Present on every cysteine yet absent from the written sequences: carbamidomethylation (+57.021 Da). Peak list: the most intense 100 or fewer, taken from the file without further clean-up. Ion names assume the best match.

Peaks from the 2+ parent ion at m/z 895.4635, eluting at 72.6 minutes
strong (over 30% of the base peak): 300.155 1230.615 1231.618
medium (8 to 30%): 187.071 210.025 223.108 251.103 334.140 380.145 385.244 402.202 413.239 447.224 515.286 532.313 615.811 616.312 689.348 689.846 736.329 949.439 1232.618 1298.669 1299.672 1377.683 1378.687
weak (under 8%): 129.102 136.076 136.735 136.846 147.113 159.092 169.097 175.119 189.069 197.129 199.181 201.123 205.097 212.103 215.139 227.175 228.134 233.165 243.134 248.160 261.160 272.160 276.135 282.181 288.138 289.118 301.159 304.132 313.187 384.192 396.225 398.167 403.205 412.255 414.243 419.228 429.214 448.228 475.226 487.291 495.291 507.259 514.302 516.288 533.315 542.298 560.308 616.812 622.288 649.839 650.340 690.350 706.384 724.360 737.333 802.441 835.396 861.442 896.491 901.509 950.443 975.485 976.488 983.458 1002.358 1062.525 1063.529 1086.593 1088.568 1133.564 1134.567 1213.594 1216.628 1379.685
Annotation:
* 147.113 = y1
* 248.160 = y2
* 507.259 = y4
* 622.288 = y5
* 736.329 = y6
* 835.396 = y7
* 949.439 = y8
* 475.226 = y8(2+)
* 1062.525 = y9
* 1133.564 = y10
* 1230.615 = y11
* 615.811 = y11(2+)
* 1377.683 = y12
* 689.348 = y12(2+)
* 187.071 = b2
* 300.155 = b3
* 413.239 = b4
* 560.308 = b5
* 129.102 = y1-H2O
* 1213.594 = y11-NH3
* 542.298 = b5-H2O
* 272.160 = a3
* 385.244 = a4
* 532.313 = a5
* 169.097 = internal-PA
* 199.181 = internal-LL-CO
* 201.123 = internal-VT
* 215.139 = internal-EL-CO
* 227.175 = internal-LL
* 228.134 = internal-IN
* 233.165 = internal-LF-CO
* 243.134 = internal-EL
* 261.160 = internal-LF
* 282.181 = internal-PAI
* 396.225 = internal-PAIN
* 495.291 = internal-PAINV
* 301.159 = b3 M+1
* 414.243 = b4 M+1
* 533.315 = a5 M+1
* 616.312 = y11(2+) M+1
* 616.812 = y11(2+) M+2
* 689.846 = y12(2+) M+1
* 690.350 = y12(2+) M+2
* 737.333 = y6 M+1
* 950.443 = y8 M+1
* 1063.529 = y9 M+1
* 1134.567 = y10 M+1
* 1231.618 = y11 M+1
* 1232.618 = y11 M+2
* 1378.687 = y12 M+1
* 1379.685 = y12 M+2
Sequence: GELLFPAINVNDCVTK (confidence 0.99)
Modified residues: only the fixed ones
Chemical formula: C79H128N20O25S
Calculated monoisotopic mass: 1788.9080 Da
Mass error: +2.5 ppm
Share of listed intensity explained: 66%
Bond coverage: 13 of 15
Precursor neutral mass: 1788.912 Da
Stretches of unproven order: G1-E2, C13-V14

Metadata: Cleaved with trypsin. Spectra were recorded on Q Exactive using HCD fragmentation.